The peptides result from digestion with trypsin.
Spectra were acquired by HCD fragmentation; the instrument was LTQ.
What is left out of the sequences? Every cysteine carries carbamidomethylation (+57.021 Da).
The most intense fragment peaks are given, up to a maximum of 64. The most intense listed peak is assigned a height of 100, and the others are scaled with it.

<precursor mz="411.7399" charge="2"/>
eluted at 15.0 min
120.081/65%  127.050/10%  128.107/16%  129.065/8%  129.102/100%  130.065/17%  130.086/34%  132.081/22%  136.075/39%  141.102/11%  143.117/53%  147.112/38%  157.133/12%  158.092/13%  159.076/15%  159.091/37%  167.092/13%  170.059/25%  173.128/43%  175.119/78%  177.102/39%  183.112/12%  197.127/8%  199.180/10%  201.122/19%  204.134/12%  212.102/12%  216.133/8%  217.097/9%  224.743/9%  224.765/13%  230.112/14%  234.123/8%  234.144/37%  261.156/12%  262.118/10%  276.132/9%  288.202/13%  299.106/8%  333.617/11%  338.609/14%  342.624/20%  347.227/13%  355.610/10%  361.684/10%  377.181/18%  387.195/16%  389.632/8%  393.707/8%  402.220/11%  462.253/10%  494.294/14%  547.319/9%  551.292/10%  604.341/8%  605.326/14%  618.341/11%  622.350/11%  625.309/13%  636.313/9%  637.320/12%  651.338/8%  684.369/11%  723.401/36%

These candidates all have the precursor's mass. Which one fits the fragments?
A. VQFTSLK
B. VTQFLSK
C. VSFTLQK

VTQFLSK (B). The b and y ion matches total 3 for A, 7 for B and 2 for C.

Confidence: confident, 99%
Assigned peaks: imm(F) at 120.081, y1-H2O at 129.102, y1-NH3 at 130.086, y1 at 147.112, a2 at 173.128, b2-H2O at 183.112, b2 at 201.122, y2-H2O at 216.133, y2 at 234.144, y3 at 347.227, internal TQF at 377.181, y4 at 494.294, y5-H2O at 604.341, y5-NH3 at 605.326, y5 at 622.350, y6 at 723.401